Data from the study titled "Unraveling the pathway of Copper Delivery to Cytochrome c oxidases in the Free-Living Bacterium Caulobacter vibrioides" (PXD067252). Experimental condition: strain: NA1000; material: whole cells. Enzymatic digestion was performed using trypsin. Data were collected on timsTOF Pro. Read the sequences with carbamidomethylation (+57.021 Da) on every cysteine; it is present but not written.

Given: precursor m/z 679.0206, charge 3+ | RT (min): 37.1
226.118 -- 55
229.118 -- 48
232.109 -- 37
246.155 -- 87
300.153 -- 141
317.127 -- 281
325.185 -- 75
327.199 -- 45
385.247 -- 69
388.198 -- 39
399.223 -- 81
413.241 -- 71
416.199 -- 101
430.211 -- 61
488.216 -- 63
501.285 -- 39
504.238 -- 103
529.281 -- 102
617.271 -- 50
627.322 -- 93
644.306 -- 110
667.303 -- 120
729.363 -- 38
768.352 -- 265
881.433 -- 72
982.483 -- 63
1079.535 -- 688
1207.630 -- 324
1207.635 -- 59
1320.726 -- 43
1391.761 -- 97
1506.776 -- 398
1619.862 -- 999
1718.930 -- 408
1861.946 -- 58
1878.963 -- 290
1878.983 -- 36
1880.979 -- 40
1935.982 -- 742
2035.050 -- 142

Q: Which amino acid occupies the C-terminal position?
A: Arginine, symbol R.

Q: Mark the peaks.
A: internal ID 229.118 | y2 246.155 | internal IDA 300.153 | b3 317.127 | a4 388.198 | internal VIDA 399.223 | internal IDAI 413.241 | b4 416.199 | internal GCVI 430.211 | internal CVID 488.216 | a5 501.285 | y4 504.238 | b5 529.281 | b6 644.306 | y5 667.303 | y6 768.352 | y7 881.433 | y8 982.483 | y9 1079.535 | y10 1207.630 | y12 1391.761 | y13 1506.776 | y14 1619.862 | y15 1718.930 | y16-NH3 1861.946 | y16 1878.963 | y17 1935.982 | precursor 2035.050

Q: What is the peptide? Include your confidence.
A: VGCVIDAIKPTLTYEEAR - near certain